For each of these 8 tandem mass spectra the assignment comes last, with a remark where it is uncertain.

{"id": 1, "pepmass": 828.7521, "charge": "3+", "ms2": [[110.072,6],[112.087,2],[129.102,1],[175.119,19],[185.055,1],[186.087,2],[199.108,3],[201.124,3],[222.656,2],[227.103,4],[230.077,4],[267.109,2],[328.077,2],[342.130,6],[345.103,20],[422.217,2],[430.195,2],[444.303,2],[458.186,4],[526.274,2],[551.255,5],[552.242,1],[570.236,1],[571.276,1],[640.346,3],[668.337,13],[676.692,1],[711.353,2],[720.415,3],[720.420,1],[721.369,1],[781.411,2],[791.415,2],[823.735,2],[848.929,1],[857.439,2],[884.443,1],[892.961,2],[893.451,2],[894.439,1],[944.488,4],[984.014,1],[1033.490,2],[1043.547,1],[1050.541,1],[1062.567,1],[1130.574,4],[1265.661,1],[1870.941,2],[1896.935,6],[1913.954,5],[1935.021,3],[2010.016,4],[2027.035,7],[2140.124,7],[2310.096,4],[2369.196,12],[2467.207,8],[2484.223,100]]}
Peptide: ANVHEPEILVDHSVYLPPSPS[Formyl]R, probability 0.20; else ANVHEPEILVDHSVYLPPS[Formyl]PSR, probability 0.20
Fragment ions for the first candidate:
mz,ion
175.12,y1 +R
571.28,y5
668.34,y6 +P
781.41,y7 +L
944.49,y8 +Y
1043.55,y9 +V
1130.57,y10 +S
186.09,b2 +AN
422.22,b4 +VH
551.26,b5 +E
721.37,b13 2+
1913.95,b17
2310.10,b21
1896.94,b17-NH3
110.07,immonium H
112.09,immonium R-NH3

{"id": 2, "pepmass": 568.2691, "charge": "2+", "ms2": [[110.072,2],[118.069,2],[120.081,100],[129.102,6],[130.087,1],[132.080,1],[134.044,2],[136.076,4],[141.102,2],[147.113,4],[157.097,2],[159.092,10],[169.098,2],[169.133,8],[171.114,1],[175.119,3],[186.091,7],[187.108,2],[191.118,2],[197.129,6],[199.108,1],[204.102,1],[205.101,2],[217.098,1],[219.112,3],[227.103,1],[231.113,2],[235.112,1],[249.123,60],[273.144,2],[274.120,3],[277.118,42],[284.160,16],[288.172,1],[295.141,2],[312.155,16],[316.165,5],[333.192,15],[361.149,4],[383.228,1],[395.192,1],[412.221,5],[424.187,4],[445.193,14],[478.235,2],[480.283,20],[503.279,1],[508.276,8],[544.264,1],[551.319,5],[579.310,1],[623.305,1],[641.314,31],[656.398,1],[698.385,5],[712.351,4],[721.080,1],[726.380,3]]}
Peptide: FEFAPVDT[Dehydrated]ID, probability 0.45; else FEFAPVD[Dehydrated]TID, probability 0.25; else FEFAPVDTID[Dehydrated], probability 0.15
Fragment ions for the first candidate:
mz,ion
134.04,y1 +D
445.19,y4 +DT[Dehydrated]I
544.26,y5 +V
641.31,y6 +P
712.35,y7 +A
277.12,b2 +FE
424.19,b3 +F
312.16,y3-H2O
623.31,y6-H2O
249.12,a2
141.10,internal AP-CO
169.10,internal AP
169.13,internal PV-CO
191.12,internal FA-CO
197.13,internal PV
219.11,internal FA
316.17,internal FAP
395.19,internal PVDT[Dehydrated]
508.28,internal PVDT[Dehydrated]I
120.08,immonium F

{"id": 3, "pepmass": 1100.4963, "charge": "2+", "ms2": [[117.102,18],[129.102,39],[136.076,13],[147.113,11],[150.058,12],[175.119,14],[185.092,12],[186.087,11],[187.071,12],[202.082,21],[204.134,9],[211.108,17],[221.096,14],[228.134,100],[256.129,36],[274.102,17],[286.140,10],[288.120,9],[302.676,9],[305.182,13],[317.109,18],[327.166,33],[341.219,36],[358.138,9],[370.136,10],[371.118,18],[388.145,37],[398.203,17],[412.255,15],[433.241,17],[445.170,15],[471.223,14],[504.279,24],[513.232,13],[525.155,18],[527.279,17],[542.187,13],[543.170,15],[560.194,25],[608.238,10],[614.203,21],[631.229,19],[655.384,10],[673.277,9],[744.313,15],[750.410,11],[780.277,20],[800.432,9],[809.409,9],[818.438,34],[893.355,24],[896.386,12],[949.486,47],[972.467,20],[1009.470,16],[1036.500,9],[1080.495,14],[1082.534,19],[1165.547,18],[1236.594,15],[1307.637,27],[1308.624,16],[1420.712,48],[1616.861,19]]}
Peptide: VQLADKYMSEAALGDANSDAM, probability 0.99
PTMs: none
Bond coverage: 15 of 20
Residues the ladder does not order: V1-Q2, G14-D15, A16-D19
Fragment ions:
mz,ion
150.06,y1 +M
221.10,y2 +A
608.24,y6
780.28,y8 +GD
893.36,y9 +L
228.13,b2 +VQ
341.22,b3 +L
412.26,b4 +A
527.28,b5 +D
655.38,b6 +K
818.44,b7 +Y
949.49,b8 +M
1036.50,b9 +S
1165.55,b10 +E
1236.59,b11 +A
1307.64,b12 +A
1420.71,b13 +L
211.11,b2-NH3
800.43,b7-H2O
186.09,internal AN
187.07,internal AD
202.08,internal NS
274.10,internal SDA
286.14,internal LGD
288.12,internal SEA
317.11,internal NSD
358.14,internal GDAN
388.15,internal DANS
136.08,immonium Y

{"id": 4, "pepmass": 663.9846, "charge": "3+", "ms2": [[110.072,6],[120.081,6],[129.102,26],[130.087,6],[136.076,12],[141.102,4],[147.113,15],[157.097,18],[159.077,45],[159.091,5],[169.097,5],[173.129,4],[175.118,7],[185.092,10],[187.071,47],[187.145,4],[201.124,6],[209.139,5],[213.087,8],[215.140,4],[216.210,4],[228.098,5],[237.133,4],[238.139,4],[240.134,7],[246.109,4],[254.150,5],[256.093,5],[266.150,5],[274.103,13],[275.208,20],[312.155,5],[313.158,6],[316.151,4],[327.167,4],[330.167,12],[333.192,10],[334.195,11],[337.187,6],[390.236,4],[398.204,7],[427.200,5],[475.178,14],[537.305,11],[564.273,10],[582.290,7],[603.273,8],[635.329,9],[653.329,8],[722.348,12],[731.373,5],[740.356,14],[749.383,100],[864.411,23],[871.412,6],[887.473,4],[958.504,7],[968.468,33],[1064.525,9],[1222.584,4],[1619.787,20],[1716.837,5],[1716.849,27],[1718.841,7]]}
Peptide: DASPPAASASASLDPDFDKK, probability 0.99
PTMs: none
Bond coverage: 11 of 19
Residues the ladder does not order: D1-A2, P5-A9, S10-A11, S12-L13, P15-D16
Fragment ions:
mz,ion
147.11,y1 +K
275.21,y2 +K
390.24,y3 +D
537.31,y4 +F
749.38,y6 +PD
864.41,y7 +D
1064.53,y9 +SL
1222.58,y11 +SA
1619.79,y16
1716.85,y17 +P
187.07,b2 +DA
274.10,b3 +S
129.10,y1-H2O
130.09,y1-NH3
731.37,y6-H2O
256.09,b3-H2O
159.08,a2
246.11,a3
141.10,internal PA-CO
157.10,internal SP-CO
169.10,internal PA
173.13,internal SL-CO
185.09,internal SP
201.12,internal SL
213.09,internal DP
240.13,internal PAA
266.15,internal PPA
316.15,internal SLD
327.17,internal PAAS
337.19,internal PPAA
398.20,internal PAASA
120.08,immonium F

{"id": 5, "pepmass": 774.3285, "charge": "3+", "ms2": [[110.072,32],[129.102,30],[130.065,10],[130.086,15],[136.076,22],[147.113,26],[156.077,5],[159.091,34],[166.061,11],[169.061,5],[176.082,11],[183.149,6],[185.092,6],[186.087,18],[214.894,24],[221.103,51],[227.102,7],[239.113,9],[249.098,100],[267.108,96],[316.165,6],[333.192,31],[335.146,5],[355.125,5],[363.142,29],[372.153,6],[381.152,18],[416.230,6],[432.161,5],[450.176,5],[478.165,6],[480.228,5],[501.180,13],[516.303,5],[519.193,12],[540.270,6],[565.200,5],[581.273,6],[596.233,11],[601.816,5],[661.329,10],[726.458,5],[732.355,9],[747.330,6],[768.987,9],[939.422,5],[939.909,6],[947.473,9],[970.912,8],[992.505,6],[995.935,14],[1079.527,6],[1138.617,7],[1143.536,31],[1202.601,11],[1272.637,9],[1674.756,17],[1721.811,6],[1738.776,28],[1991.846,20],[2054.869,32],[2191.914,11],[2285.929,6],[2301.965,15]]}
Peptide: EHNS[Formyl]SPGYYDGRYWTM[Oxidation]WK, probability 0.50; else EHNSS[Formyl]PGYYDGRYWTM[Oxidation]WK, probability 0.35
Fragment ions for the first candidate:
mz,ion
147.11,y1 +K
333.19,y2 +W
480.23,y3 +M[Oxidation]
581.27,y4 +T
1143.54,y8
1738.78,y13
970.91,y15 2+ +S[Formyl]S
2054.87,y16 +N
2191.91,y17 +H
267.11,b2 +EH
381.15,b3 +N
129.10,y1-H2O
130.09,y1-NH3
316.17,y2-NH3
416.23,y3-CH4SO
249.10,b2-H2O
363.14,b3-H2O
478.17,b4-H2O
565.20,b5-H2O
239.11,a2
185.09,internal SP
596.23,internal PGYYD
110.07,immonium H
136.08,immonium Y
159.09,immonium W

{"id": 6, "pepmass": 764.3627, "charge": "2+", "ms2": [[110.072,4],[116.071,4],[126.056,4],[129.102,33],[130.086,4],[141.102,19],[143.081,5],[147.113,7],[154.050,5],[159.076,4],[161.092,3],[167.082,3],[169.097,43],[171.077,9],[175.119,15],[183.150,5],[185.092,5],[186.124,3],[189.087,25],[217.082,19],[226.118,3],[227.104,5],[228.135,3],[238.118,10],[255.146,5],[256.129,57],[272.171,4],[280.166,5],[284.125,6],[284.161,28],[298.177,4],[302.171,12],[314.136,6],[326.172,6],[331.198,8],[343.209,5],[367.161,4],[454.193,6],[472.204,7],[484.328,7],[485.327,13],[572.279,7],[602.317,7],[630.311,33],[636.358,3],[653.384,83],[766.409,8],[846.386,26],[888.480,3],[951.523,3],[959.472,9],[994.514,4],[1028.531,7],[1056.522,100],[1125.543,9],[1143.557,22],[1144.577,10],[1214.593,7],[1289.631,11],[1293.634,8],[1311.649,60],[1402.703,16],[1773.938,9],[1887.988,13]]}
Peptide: SEPASPISEPS[Formyl]SPSK, probability 0.40; else SEPASPISEPSS[Formyl]PSK, probability 0.40; else SEPASPIS[Formyl]EPSSPSK, probability 0.05
Fragment ions for the first candidate:
mz,ion
147.11,y1 +K
331.20,y3 +PS
630.31,y6 +PS[Formyl]S
846.39,y8 +SE
959.47,y9 +I
1056.52,y10 +P
1143.56,y11 +S
572.28,y11 2+
1214.59,y12 +A
1311.65,y13 +P
217.08,b2 +SE
314.14,b3 +P
472.20,b5 +AS
129.10,y1-H2O
130.09,y1-NH3
1125.54,y11-H2O
1293.63,y13-H2O
367.16,b4-H2O
454.19,b5-H2O
189.09,a2
141.10,internal PA-CO
159.08,internal AS
167.08,internal SP-H2O
169.10,internal PA
185.09,internal SP
227.10,internal EP
238.12,internal PAS-H2O
256.13,internal PAS
280.17,internal SPI-H2O
298.18,internal SPI

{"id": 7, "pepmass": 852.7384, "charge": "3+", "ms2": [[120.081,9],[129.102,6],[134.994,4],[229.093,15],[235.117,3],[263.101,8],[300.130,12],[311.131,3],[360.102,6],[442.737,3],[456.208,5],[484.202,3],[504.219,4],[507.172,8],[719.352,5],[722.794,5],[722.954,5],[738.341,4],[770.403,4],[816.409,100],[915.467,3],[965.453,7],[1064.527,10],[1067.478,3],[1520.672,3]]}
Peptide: NNAGFPHNIVFDEDAVPSGVDVS[Formyl]K, probability 0.20; else NNAGFPHNIVFDEDAVPS[Formyl]GVDVSK, probability 0.20
Fragment ions for the first candidate:
mz,ion
719.35,y7
816.41,y8 +P
229.09,b2 +NN
300.13,b3 +A
504.22,b5 +GF
965.45,b9
1064.53,b10 +V
129.10,y1-H2O
235.12,internal PH
263.10,internal FD
360.10,internal DED
456.21,internal PSGVD
507.17,internal FDED
120.08,immonium F

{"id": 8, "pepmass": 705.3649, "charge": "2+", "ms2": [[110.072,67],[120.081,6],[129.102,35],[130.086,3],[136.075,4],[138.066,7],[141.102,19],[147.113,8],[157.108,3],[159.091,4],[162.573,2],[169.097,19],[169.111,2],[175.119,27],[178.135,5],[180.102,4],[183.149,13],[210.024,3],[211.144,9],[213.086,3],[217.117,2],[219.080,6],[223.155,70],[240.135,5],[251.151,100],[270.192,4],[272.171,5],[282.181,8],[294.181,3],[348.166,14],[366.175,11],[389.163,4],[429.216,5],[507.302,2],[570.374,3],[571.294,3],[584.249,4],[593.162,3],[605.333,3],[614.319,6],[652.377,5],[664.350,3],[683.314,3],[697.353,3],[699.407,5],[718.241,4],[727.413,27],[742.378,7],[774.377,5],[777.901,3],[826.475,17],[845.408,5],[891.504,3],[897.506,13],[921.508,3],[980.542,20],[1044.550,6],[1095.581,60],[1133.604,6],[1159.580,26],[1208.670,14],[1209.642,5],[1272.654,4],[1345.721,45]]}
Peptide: HLDM[Oxidation]AVLD[Dehydrated]GSVVR, probability 0.50; else HLDM[Oxidation]AVLDGS[Dehydrated]VVR, probability 0.40
Fragment ions for the first candidate:
mz,ion
175.12,y1 +R
614.32,y6
727.41,y7 +L
826.48,y8 +V
897.51,y9 +A
1044.55,y10 +M[Oxidation]
1159.58,y11 +D
1272.65,y12 +L
251.15,b2 +HL
366.18,b3 +D
584.25,b5 +M[Oxidation]A
683.31,b6 +V
157.11,y1-H2O
1095.58,y11-CH4SO
571.29,y11-H2O 2+
348.17,b3-H2O
223.16,a2
219.08,internal M[Oxidation]A
110.07,immonium H

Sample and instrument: This one is from Brachypodium distachyon. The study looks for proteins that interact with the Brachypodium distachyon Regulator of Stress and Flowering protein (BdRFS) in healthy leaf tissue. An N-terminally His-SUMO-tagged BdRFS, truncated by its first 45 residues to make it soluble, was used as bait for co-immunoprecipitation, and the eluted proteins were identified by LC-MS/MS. Digestion enzyme: trypsin. The peptides were measured on Q Exactive HF. These are deconvoluted peaks, so an ion of higher charge, the precursor included, can appear at its 1+ m/z.